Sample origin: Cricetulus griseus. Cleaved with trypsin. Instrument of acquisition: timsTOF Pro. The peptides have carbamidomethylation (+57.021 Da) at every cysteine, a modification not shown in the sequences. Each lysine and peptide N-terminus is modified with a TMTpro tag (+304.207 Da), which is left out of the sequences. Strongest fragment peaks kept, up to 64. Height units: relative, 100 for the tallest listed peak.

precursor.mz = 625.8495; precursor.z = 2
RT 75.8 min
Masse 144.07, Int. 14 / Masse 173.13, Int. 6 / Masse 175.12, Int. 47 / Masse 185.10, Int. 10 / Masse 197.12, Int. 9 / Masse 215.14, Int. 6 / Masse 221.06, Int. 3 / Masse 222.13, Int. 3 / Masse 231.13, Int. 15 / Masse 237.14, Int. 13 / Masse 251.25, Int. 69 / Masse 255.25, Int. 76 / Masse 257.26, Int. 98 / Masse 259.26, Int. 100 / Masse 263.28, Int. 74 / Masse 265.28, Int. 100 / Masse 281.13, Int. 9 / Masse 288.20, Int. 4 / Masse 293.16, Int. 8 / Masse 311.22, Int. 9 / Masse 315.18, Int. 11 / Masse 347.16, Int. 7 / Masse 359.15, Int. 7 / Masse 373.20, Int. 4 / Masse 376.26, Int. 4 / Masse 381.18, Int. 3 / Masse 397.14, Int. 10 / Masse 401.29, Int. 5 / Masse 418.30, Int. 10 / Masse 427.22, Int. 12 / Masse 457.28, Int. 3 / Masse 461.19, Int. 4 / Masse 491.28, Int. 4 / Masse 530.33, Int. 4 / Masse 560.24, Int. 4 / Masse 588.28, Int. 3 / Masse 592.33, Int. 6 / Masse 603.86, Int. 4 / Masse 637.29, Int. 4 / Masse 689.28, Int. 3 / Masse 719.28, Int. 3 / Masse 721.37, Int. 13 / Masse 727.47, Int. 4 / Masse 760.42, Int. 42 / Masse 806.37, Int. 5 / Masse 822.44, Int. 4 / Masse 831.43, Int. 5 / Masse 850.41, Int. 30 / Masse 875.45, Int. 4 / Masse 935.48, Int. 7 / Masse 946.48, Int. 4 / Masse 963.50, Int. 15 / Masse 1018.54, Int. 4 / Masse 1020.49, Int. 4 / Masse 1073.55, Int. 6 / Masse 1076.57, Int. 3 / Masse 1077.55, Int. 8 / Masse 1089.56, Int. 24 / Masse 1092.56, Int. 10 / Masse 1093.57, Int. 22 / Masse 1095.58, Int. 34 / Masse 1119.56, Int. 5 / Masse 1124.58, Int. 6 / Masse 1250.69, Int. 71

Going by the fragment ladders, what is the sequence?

Precursor m/z 625.8495, charge 2+, neutral mass 1249.684 Da.

y series, read from the C-terminus, starting from water plus a proton (19.018):
y1 175.12: +156.10 = R
y2 288.20: +113.08 = L/I
y3 401.29: +113.09 = L/I
y4 530.33: +129.04 = E
y6 760.42: +230.09 = possibly E + T, or M + V (order not shown)
y7 875.45: +115.03 = D
Delta (MH+ - last y): 375.24 = A with the terminal +304.21

b-ion series, N-terminus onward, starting at 1.007 (a proton):
b1 376.26: +375.25 = A with the terminal +304.21
b2 491.28: +115.02 = D
b3 592.33: +101.05 = T
b4 721.37: +129.04 = E
b5 850.41: +129.04 = E
b6 963.50: +113.09 = L/I
b7 1076.57: +113.07 = L/I
Gap between the last b ion and the whole peptide (MH+, less water): 156.11 = R

The match is the peptide ADTEELIR. Its calculated mass is 1249.684 Da. Telling L from I takes more than these masses.

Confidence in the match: almost certain, 99%
Labelled peaks:
1250.69: precursor
175.12: y1
760.42: y6
850.41: b5
963.50: b6
721.37: b4
592.33: b3
401.29: y3
530.33: y4
376.26: b1
288.20: y2
875.45: y7
491.28: b2
1076.57: b7